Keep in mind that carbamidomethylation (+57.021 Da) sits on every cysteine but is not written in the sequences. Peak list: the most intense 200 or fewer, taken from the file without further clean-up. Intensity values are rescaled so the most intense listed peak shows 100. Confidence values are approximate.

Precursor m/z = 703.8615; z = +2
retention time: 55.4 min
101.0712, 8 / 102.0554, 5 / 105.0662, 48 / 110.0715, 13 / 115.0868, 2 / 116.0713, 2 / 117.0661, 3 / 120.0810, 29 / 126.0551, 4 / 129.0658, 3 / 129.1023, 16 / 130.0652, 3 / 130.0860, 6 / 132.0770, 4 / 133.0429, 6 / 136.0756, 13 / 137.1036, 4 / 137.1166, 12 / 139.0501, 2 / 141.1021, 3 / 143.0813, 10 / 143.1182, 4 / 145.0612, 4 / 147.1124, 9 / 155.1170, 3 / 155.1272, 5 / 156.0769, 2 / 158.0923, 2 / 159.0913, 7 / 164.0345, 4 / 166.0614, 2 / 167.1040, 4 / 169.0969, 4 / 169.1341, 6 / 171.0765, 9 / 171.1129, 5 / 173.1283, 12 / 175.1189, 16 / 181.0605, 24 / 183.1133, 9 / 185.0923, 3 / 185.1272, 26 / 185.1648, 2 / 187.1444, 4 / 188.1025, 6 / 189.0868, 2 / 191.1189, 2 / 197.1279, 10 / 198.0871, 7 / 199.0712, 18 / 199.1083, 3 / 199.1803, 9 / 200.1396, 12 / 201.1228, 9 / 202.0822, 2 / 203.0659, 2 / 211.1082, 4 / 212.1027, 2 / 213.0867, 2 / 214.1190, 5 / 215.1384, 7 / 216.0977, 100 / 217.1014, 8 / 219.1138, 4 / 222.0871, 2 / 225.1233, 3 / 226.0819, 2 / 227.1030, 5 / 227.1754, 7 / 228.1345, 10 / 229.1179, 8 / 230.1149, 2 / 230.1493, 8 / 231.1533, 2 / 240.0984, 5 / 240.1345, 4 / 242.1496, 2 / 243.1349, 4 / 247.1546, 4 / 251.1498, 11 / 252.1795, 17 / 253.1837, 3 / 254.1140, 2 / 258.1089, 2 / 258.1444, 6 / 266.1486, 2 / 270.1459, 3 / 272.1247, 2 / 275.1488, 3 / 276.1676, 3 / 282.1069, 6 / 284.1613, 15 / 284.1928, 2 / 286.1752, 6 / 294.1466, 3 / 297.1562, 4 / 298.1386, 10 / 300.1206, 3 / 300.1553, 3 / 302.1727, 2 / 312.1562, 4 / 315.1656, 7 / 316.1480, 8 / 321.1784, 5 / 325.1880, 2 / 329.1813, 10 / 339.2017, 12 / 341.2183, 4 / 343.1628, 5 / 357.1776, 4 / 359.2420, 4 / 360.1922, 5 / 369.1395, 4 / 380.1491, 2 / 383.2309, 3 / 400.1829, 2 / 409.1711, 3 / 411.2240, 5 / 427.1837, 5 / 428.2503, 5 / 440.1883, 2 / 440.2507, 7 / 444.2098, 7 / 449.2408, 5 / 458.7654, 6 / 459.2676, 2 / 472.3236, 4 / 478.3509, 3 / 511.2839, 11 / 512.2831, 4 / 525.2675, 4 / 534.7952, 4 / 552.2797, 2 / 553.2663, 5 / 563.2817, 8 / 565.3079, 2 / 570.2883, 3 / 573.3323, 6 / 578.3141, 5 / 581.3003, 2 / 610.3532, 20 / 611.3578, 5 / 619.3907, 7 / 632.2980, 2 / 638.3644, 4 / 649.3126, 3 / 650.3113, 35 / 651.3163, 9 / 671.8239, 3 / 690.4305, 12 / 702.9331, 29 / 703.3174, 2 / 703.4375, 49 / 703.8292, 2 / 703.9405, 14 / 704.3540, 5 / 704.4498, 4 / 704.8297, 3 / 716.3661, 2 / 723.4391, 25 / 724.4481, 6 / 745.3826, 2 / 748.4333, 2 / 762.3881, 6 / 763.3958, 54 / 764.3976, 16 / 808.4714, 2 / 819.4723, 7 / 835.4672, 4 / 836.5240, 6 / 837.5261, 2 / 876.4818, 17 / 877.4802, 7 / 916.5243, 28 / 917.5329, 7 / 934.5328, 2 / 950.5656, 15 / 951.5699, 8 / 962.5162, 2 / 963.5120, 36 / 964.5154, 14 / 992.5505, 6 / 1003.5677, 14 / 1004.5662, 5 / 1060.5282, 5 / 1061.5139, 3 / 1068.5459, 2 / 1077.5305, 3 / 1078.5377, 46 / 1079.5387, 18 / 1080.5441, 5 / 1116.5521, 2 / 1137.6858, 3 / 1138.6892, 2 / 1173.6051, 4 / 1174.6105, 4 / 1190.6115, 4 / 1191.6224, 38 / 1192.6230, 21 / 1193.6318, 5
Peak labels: 101.0712 (immonium Q), 136.0756 (immonium Y), 185.1272 (y1), 188.1025 (a2), 198.0871 (b2-18), 199.0712 (b2-17), 216.0977 (b2), 217.1014 (b2 isotope), 286.1752 (y2), 297.1562 (internal LSN-18), 298.1386 (internal LDS-18), 312.1562 (b3-17), 315.1656 (internal LSN), 316.1480 (internal LDS), 329.1813 (b3), 357.1776 (internal QLD), 427.1837 (b4-17), 428.2503 (internal ILSN), 444.2098 (b4), 449.2408 (y3), 563.2817 (y4), 632.2980 (y5-18), 650.3113 (y5), 651.3163 (y5 isotope), 745.3826 (y6-18), 763.3958 (y6), 764.3976 (y6 isotope), 876.4818 (y7), 877.4802 (y7 isotope), 963.5120 (y8), 964.5154 (y8 isotope), 1060.5282 (y9-18), 1061.5139 (y9-17), 1078.5377 (y9), 1079.5387 (y9 isotope), 1080.5441 (y9 2nd isotope), 1173.6051 (y10-18), 1174.6105 (y10-18 isotope), 1191.6224 (y10), 1192.6230 (y10 isotope), 1193.6318 (y10 2nd isotope)
What it could be: {"SQLDSILSNYTR[+10.0083]": "high"}
Mods: a heavy SILAC label on R12 | Chemical formula: C53[13C]6H97N13[15N]4O22 | Calculated monoisotopic mass: 1405.7077 Da | Mass error: +0.5 ppm | Bonds covered: 10 of 11 | Protein match: BEN domain-containing protein 7 (BEND7, Q8N7W2) | Protein positions: 295-306 | Order not fixed by the main ion series: S1-Q2

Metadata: Species sampled: Homo sapiens. Sample details: strain: HEK293T; material: nuclear extract pull-down; extract: mononucleosome pull-down, in-gel digest; bait: H2AK119ub1 mononucleosome and unmodified H2A mononucleosome mixed. Proteins were digested with trypsin. Recorded with HCD fragmentation (instrument: Q Exactive).